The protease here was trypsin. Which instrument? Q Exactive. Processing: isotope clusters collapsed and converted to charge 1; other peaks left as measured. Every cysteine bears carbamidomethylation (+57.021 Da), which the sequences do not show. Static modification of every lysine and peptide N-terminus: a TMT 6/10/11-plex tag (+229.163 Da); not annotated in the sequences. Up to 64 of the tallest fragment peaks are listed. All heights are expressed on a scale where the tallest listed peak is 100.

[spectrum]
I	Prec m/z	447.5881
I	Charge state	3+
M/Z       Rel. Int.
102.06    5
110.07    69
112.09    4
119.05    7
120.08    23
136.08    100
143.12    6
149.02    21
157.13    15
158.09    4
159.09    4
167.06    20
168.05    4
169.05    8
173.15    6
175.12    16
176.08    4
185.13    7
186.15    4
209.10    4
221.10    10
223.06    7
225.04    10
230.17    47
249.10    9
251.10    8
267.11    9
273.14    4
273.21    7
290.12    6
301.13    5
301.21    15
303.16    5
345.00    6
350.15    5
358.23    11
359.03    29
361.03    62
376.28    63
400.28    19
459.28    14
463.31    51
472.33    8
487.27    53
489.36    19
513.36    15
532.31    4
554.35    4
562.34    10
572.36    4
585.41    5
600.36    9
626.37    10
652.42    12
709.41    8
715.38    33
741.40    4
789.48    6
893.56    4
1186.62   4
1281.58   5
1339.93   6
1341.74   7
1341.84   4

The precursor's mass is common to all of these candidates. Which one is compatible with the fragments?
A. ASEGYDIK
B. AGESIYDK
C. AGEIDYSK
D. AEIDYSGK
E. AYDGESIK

C
Ion matches (b and y): 3 for A, 4 for B, 9 for C, 2 for D and 3 for E.

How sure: 99%
Fragment matches: 376.28 = y1; 463.31 = y2; 626.37 = y3; 741.40 = y4; 301.21 = b1; 358.23 = b2; 487.27 = b3; 600.36 = b4; 715.38 = b5; 273.21 = a1; 459.28 = a3; 572.36 = a4; 102.06 = imm. E; 136.08 = imm. Y; 230.17 = tag ion